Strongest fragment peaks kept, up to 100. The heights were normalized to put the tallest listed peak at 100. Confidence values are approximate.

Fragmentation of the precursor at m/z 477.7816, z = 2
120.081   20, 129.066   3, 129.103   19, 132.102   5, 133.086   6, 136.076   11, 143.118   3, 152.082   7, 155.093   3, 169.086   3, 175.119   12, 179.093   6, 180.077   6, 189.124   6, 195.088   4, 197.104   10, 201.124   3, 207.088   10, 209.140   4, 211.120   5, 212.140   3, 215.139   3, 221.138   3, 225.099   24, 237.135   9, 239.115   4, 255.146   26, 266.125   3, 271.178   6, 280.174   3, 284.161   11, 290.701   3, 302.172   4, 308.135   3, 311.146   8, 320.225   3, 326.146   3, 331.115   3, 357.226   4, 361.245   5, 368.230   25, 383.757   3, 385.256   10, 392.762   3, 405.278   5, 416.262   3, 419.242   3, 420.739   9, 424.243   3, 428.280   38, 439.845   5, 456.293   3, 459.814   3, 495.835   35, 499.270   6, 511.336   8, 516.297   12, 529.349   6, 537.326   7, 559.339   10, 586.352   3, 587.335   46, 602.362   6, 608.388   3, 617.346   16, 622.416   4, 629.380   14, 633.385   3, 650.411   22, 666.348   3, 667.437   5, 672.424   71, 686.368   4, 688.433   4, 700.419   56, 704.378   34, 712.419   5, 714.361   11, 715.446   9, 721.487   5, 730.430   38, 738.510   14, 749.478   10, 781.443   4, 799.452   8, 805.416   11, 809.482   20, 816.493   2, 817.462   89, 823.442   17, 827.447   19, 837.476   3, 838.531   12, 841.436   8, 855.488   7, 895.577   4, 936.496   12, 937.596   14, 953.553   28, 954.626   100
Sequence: LSRVMIHV
Conf.: probable, 90%
Other contenders: none in contention
Calculated monoisotopic mass: 953.5481 Da
Mass error: +0.6 ppm
Share of listed intensity explained: 23%
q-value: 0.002
From protein: Induced myeloid leukemia cell differentiation protein Mcl-1 (MCL1, Q07820)
Location: 246-253
Organism: Homo sapiens
Observed mass: 953.549 Da
Order not shown by the fragments: L1-S2
Peak assignments: 255.146 (y2), 368.230 (y3), 499.270 (y4), 201.124 (b2), 357.226 (b3), 456.293 (b4), 587.335 (b5), 700.419 (b6), 837.476 (b7), 419.242 (b7^2), 237.135 (y2-18), 559.339 (a5), 672.424 (a6), 809.482 (a7)

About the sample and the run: Organism of origin: Homo sapiens. Frozen tumor tissue homogenized in CHAPS lysis buffer; MHC I complexes immunoprecipitated with W6/32 antibody beads, acid-eluted, peptides desalted on C18 stage tips; label-free nanoLC-MS/MS (C18, positive mode) on Q Exactive HF or Orbitrap Exploris 480. Sample conditions: material: lung tumor tissue; clinical group: non-small cell lung carcinoma; extract: MHC class I immunoprecipitation (W6/32), eluted peptides. Was there a digestion step? No, the peptides were measured without protease treatment.